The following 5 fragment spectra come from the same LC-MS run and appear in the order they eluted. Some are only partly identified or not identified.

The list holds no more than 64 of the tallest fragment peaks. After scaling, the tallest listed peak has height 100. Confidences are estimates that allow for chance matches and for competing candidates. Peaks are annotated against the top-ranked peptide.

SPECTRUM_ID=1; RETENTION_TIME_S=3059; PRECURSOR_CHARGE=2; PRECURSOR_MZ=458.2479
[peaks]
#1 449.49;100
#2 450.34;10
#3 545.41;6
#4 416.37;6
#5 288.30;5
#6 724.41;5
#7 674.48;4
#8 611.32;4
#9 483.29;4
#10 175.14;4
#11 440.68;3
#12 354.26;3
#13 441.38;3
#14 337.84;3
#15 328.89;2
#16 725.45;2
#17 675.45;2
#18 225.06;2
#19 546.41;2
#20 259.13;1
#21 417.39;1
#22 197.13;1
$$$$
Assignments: 175.14 -> y1 +R | 288.30 -> y2 +L | 416.37 -> y3 +Q | 545.41 -> y4 +E | 674.48 -> y5 +E | 337.84 -> y5^2+ | 328.89 -> y5-H2O^2+ | 354.26 -> b3-NH3 | 483.29 -> b4-NH3 | 611.32 -> b5-NH3 | 724.41 -> b6-NH3 | 449.49 -> prec-H2O^2+ | 417.39 -> y3 13C | 546.41 -> y4 13C | 675.45 -> y5 13C | 725.45 -> b6-NH3 13C
Peptide: QLEEQLR [probable, 90%]

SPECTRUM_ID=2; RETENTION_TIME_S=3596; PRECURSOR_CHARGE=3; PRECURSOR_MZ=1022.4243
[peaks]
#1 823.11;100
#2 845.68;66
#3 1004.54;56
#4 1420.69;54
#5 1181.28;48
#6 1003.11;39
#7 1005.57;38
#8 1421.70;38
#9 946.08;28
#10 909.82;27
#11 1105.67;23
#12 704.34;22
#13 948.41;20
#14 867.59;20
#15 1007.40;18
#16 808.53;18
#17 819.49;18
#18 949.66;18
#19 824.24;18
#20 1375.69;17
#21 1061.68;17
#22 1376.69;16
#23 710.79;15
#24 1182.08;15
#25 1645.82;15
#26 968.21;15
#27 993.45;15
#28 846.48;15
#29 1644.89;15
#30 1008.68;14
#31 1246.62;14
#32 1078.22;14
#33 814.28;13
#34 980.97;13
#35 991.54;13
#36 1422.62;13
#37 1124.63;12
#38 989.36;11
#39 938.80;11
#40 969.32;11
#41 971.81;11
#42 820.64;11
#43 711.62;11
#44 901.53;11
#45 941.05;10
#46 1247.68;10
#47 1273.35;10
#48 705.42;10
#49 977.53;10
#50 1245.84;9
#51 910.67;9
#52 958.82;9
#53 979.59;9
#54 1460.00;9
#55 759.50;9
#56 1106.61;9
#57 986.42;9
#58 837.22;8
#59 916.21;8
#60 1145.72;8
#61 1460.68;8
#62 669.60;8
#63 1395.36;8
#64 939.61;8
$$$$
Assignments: 704.34 -> y6 | 819.49 -> y7 +D | 948.41 -> y8 +E | 1061.68 -> y9 +L | 1246.62 -> y11 +GQ | 1375.69 -> y12 +E | 1644.89 -> y15 +PGD | 823.11 -> y15^2+ | 916.21 -> y17^2+ +GE | 1273.35 -> y23^2+ | 1105.67 -> b9 | 1420.69 -> b12 +EGE | 759.50 -> b13^2+ +P | 845.68 -> b15^2+ +GD | 909.82 -> b16^2+ +E | 938.80 -> b17^2+ +G | 1181.28 -> b21^2+ | 1245.84 -> b22^2+ +E | 1395.36 -> b25^2+ +GNQ | 1460.00 -> b26^2+ +E | 820.64 -> y7 13C | 1106.61 -> b9 13C | 1247.68 -> y11 13C | 1376.69 -> y12 13C | 1421.70 -> b12 13C | 1645.82 -> y15 13C
Peptide: TEC(cam)EGKREDEGEPGDEGQLEDEGNQEK with an M+1 precursor [probable, 90%]; else TEC(cam)EGKREDEGEPGDEGQ(deam)LEDEGNQEK [outside chance, 5%]

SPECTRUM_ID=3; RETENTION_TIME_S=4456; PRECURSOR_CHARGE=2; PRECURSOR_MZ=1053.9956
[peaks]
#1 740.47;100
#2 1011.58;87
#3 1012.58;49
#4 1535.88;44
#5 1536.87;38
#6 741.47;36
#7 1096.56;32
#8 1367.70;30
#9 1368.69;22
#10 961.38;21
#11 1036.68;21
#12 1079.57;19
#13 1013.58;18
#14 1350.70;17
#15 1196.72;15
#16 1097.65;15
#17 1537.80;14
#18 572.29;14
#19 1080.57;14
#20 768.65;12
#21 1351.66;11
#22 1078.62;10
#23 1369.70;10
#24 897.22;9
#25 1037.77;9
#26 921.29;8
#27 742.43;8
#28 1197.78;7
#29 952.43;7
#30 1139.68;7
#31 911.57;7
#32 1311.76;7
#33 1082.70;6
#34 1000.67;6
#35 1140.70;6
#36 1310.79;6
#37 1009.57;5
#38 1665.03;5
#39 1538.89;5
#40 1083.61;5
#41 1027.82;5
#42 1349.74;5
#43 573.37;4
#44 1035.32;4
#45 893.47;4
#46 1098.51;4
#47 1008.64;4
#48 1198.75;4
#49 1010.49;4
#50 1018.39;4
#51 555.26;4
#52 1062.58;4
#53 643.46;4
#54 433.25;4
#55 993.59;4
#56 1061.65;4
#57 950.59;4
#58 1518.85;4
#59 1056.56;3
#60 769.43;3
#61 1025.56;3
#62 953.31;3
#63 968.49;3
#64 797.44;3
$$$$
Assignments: 433.25 -> y3 +EER | 643.46 -> y5 +PL | 740.47 -> y6 +P | 1011.58 -> y8 +PC(pam) | 1082.70 -> y9 +A | 1139.68 -> y10 +G | 1196.72 -> y11 +G | 1310.79 -> y12 +N | 1535.88 -> y14 +PQ | 768.65 -> y14^2+ | 897.22 -> y16^2+ +QE | 961.38 -> y17^2+ +Q | 572.29 -> b5 | 797.44 -> b7 +PQ | 911.57 -> b8 +N | 968.49 -> b9 +G | 1025.56 -> b10 +G | 1096.56 -> b11 +A | 1367.70 -> b13 +PC(pam) | 993.59 -> y8-H2O | 1518.85 -> y14-NH3 | 555.26 -> b5-NH3 | 893.47 -> b8-H2O | 950.59 -> b9-H2O | 1008.64 -> b10-NH3 | 1078.62 -> b11-H2O | 1079.57 -> b11-NH3 | 1349.74 -> b13-H2O | 1350.70 -> b13-NH3 | 573.37 -> b5 13C | 741.47 -> y6 13C | 1012.58 -> y8 13C | 1080.57 -> b11-NH3 13C | 1083.61 -> y9 13C | 1097.65 -> b11 13C | 1140.70 -> y10 13C | 1197.78 -> y11 13C | 1351.66 -> b13-NH3 13C | 1368.69 -> b13 13C | 1536.87 -> y14 13C
Peptide: SVQQEPQNGGAPC(pam)PPLEER [favoured, 75%]

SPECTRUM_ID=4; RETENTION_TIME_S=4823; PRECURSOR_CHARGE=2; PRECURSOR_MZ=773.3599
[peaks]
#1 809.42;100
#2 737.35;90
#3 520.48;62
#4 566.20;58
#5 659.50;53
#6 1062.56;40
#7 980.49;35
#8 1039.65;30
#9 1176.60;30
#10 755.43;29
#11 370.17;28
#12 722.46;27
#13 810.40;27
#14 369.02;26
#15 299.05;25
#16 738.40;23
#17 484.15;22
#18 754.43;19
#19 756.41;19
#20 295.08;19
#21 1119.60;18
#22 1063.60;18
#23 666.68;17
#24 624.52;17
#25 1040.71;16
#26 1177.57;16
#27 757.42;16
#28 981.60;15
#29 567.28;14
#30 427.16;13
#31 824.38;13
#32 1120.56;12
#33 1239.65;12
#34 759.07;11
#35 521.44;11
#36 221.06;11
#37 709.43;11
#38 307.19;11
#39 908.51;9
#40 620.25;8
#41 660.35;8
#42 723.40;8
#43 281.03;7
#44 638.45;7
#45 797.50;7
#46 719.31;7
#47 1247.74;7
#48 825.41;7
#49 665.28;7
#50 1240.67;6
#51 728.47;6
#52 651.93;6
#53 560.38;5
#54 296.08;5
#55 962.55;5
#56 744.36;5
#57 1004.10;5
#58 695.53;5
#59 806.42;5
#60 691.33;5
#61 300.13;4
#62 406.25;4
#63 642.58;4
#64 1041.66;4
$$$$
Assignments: 307.19 -> y2 +C(cam)K | 406.25 -> y3 +V | 566.20 -> y4 +C(cam) | 665.28 -> y5 +V | 722.46 -> y6 +G | 809.42 -> y7 +S | 908.51 -> y8 +V | 1062.56 -> y10 +PG | 1119.60 -> y11 +G | 560.38 -> y11^2+ | 1176.60 -> y12 +G | 1247.74 -> y13 +A | 624.52 -> y13^2+ | 695.53 -> y15^2+ +AA | 299.05 -> b4 | 370.17 -> b5 +A | 427.16 -> b6 +G | 484.15 -> b7 +G | 638.45 -> b9 +PG | 737.35 -> b10 +V | 824.38 -> b11 +S | 980.49 -> b13 +GV | 1239.65 -> b15 +C(cam)V | 281.03 -> b4-H2O | 620.25 -> b9-H2O | 719.31 -> b10-H2O | 806.42 -> b11-H2O | 962.55 -> b13-H2O | 567.28 -> y4 13C | 723.40 -> y6 13C | 738.40 -> b10 13C | 810.40 -> y7 13C | 825.41 -> b11 13C | 981.60 -> b13 13C | 1063.60 -> y10 13C | 1120.56 -> y11 13C | 1177.57 -> y12 13C | 1240.67 -> b15 13C
Peptide: (fo)-AGAAAGGPGVSGVC(cam)VC(cam)K [probable, 90%]

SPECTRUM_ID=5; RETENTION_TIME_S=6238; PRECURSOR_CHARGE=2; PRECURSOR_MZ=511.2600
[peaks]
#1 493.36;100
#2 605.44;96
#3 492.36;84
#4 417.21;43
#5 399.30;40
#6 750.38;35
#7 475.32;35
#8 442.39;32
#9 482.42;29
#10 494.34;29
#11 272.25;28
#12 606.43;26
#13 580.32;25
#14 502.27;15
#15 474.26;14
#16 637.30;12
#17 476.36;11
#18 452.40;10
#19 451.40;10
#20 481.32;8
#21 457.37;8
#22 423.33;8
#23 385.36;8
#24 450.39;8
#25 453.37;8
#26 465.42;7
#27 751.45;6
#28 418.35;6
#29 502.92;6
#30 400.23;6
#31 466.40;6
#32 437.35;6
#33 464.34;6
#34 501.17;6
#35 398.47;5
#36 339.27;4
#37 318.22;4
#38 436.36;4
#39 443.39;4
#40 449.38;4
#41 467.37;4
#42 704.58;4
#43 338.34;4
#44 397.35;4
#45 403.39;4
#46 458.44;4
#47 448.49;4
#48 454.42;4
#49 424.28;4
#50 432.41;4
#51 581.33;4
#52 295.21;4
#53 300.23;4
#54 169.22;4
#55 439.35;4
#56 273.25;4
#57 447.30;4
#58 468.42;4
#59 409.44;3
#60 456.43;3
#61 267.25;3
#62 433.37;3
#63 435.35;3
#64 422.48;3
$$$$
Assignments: 272.25 -> y2 +PR | 385.36 -> y3 +L | 442.39 -> y4 +G | 605.44 -> y5 +Y | 318.22 -> b3 +(fo)-GMT | 417.21 -> b4 +V | 580.32 -> b5 +Y | 637.30 -> b6 +G | 750.38 -> b7 +L | 300.23 -> b3-H2O | 399.30 -> b4-H2O | 502.27 -> prec-H2O^2+ | 400.23 -> b4-H2O 13C | 418.35 -> b4 13C | 443.39 -> y4 13C | 581.33 -> b5 13C | 606.43 -> y5 13C | 751.45 -> b7 13C
Peptide: (fo)-GMTVYGLPR [probable, 90%]

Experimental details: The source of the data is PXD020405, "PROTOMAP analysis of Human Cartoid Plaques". Organism: Homo sapiens. 100 µg protein extract separated on 10% SDS-PAGE; each lane cut into 22 bands, in-gel trypsin digestion; label-free LC-MS/MS on LTQ or LTQ Orbitrap Velos. Conditions of this sample: material: carotid atherosclerotic plaque tissue; clinical group: carotid atherosclerosis; method: SDS-PAGE in-gel tryptic digest, label-free LC-MS/MS; fraction: gel band 15. The proteins underwent trypsin digestion. Method used for fragmentation: CID. Expect fragment mass errors of up to 0.5 m/z.